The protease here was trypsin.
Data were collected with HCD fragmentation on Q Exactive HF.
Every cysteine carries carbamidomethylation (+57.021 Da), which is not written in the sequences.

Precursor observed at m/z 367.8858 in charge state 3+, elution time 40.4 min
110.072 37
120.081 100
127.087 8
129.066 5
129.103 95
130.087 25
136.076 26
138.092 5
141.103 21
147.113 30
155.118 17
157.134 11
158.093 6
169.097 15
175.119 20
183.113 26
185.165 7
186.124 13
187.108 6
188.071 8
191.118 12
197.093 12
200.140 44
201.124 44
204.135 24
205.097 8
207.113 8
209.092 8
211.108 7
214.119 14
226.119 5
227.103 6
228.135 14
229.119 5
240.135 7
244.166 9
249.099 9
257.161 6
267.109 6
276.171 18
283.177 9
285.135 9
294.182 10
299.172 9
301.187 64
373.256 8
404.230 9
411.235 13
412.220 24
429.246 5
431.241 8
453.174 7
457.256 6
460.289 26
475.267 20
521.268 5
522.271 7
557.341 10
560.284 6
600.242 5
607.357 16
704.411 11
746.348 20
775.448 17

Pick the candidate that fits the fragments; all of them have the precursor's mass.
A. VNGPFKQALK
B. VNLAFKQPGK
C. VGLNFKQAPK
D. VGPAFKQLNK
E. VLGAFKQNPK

Answer: B

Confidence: near certain, 99%
Ion assignments: y1 at 147.113; y2 at 204.135; y3 at 301.187; y4 at 429.246; y5 at 557.341; y6 at 704.411; y7 at 775.448; b2 at 214.119; y1-H2O at 129.103; y1-NH3 at 130.087; y2-NH3 at 187.108; y3-H2O at 283.177; y4-H2O at 411.235; y4-NH3 at 412.220; b2-NH3 at 197.093; a2 at 186.124; int(NLA) at 299.172; int(FKQ) at 404.230; int(LAFK) at 460.289; int(AFKQ) at 475.267; immonium F at 120.081